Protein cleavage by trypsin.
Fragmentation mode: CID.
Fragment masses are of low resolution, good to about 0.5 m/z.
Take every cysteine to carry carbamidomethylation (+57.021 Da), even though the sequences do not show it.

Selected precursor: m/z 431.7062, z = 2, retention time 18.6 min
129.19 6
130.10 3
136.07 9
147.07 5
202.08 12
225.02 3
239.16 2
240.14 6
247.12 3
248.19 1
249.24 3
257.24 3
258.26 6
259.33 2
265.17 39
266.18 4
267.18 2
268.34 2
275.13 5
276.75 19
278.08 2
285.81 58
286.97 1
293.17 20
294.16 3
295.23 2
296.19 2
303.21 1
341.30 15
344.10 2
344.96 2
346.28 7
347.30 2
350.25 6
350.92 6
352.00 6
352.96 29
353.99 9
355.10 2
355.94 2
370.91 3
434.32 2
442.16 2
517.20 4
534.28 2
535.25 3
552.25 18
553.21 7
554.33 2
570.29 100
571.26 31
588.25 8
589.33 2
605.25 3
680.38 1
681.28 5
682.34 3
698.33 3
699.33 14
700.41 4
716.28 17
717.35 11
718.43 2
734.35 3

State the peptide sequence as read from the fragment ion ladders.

The neutral mass is 861.398 Da for the 2+ precursor at m/z 431.7062.

y series, read from the C-terminus, starting from water plus a proton (19.018):
y1 147.07: +128.05 = K/Q
y3 346.28: +199.21 = a gap that may be A + K/Q (this step gives no order)
y5 570.29: +224.01 = a gap that may be H + S (this step gives no order)
y6 699.33: +129.04 = E
Last y ion to whole peptide (MH+): 163.08 = Y

We read the b series from the N-terminus, starting from a proton (1.007):
b2 293.17: +292.16 = a gap that may be E + Y (this step gives no order)
b4 517.20: +224.03 = a gap that may be H + S (this step gives no order)
b5 588.25: +71.05 = A
b6 716.28: +128.03 = K/Q
Gap between the last b ion and the whole peptide (MH+, less water): 128.11 = K/Q

Together the steps give YE[gap 224.03]A(K/Q)(K/Q), with each open stretch written as its mass.

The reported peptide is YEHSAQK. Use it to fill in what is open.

- HS: calculated 224.091, observed 224.03
The whole peptide comes to 861.398 Da, against 861.398 measured.

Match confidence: 0.99
Assignments: 147.07 y1, 257.24 y2-H2O, 265.17 a2, 276.75 y5-H2O++, 285.81 y5++, 293.17 b2, 341.30 y6-H2O++, 346.28 y3, 517.20 b4, 552.25 y5-H2O, 570.29 y5, 571.26 y5 isotope, 588.25 b5, 589.33 b5 isotope, 681.28 y6-H2O, 698.33 b6-H2O, 699.33 y6, 700.41 y6 isotope, 716.28 b6